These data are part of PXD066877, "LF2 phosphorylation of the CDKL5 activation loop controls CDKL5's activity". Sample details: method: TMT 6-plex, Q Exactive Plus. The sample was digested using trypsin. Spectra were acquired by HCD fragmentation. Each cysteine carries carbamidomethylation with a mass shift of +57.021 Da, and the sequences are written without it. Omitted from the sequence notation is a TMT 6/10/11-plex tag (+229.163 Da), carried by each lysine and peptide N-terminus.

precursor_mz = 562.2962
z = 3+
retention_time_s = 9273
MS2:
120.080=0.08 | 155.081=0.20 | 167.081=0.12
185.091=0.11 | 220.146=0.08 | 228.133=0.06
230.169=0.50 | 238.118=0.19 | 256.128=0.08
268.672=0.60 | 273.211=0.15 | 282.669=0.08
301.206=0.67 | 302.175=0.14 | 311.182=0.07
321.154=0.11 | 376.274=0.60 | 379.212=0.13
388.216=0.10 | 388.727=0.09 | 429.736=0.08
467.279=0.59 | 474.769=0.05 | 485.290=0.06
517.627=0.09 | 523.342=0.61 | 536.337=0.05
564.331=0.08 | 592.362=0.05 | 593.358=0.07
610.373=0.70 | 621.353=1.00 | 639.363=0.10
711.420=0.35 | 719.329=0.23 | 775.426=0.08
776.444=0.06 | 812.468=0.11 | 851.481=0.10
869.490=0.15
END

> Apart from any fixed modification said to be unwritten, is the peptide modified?
Yep: phosphorylation on S3.

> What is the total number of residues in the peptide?
Number of residues: 12.

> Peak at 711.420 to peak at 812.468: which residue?
Observed difference: 101.048. Matching residue: threonine (T). Residue mass: 101.048.

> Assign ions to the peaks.
376.27: y1+ +K, 523.34: y2+ +F, 610.37: y3+ +S, 711.42: y4+ +T, 812.47: y5+ +T, 869.49: y6+ +G, 301.21: b1+ +A, 719.33: b5+, 592.36: y3-H2O+, 851.48: y6-H2O+, 474.77: y7-H2O++, 467.28: b3-H3PO4+, 564.33: b4-H3PO4+, 621.35: b5-H3PO4+, 775.43: b7-H3PO4+, 273.21: a1+, 155.08: int(PG), 238.12: int(PGT-H2O), 256.13: int(PGT), 120.08: Imm-F, 230.17: cleaved tag

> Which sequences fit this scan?
APS(ph)PGPGTTSFK
Reliability: 99%

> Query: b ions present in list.
b1 and b5.